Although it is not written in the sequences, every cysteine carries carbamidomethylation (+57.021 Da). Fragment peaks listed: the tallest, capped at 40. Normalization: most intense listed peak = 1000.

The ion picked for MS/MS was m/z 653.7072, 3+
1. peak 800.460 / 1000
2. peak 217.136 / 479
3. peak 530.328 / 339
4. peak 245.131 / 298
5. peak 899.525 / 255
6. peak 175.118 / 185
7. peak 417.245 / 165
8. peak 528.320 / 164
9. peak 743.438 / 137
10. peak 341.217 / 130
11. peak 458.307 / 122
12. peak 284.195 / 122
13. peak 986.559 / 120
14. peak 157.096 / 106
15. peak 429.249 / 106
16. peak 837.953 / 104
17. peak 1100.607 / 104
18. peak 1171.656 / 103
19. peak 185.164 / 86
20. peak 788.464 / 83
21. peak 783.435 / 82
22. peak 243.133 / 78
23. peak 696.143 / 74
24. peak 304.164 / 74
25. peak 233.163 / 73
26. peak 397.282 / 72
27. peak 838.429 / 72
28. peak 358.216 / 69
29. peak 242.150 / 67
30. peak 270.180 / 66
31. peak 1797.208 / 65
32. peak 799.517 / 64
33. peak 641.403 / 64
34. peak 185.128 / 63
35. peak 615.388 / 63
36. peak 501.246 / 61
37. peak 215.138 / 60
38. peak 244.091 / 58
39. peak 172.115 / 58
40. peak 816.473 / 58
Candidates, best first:
1. MILAVLFANSVGNVLIER	0.99
Mods: none | Backbone bonds with an ion: 15 of 17 | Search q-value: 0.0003 | Stretches of unproven order: M1-I2, N13-V14
Assignments: 157.10 (internal VG); 175.12 (y1); 185.13 (internal LA); 215.14 (internal IE-CO); 217.14 (a2); 243.13 (internal IE); 245.13 (b2); 284.20 (internal LAV); 304.16 (y2); 358.22 (b3); 397.28 (internal ILAV); 417.25 (y3); 429.25 (b4); 528.32 (b5); 530.33 (y4); 641.40 (b6); 743.44 (y6); 783.44 (y7-NH3); 788.46 (b7); 800.46 (y7); 899.53 (y8); 986.56 (y9); 1100.61 (y10)

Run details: The sample was taken from Arabidopsis thaliana. Digestion enzyme: trypsin.